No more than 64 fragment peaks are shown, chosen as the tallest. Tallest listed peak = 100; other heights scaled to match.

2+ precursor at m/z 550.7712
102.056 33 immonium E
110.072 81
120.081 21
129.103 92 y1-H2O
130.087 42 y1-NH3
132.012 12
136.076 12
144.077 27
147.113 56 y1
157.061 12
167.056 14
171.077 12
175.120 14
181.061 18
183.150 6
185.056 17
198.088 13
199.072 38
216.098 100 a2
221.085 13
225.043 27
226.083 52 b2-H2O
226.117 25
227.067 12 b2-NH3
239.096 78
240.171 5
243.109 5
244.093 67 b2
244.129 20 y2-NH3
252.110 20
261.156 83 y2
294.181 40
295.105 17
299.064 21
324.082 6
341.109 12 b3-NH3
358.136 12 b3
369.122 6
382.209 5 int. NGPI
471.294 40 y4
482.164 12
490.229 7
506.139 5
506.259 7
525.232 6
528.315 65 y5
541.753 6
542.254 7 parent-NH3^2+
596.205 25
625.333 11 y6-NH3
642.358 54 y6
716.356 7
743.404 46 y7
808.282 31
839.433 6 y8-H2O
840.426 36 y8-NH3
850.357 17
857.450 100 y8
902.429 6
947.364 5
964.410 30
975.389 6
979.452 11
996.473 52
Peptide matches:
* NENTNGPINK (confident, 99%)
PTMs: none
Formula: C44H73N15O18
Theoretical neutral mass: 1099.5258 Da
Mass error: +1.9 ppm
Explained intensity: 55%
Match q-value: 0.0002
Residues whose order the peaks leave open: N1-E2, P7-I8

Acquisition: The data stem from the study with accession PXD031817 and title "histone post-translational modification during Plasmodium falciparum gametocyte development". Sample source (organism): Plasmodium falciparum 3D7. Recorded for this sample: strain: 3D7; material: gametocytes; extract: acid-extracted histones, in-gel digest. Cleaved with trypsin. Acquired on Q Exactive Plus.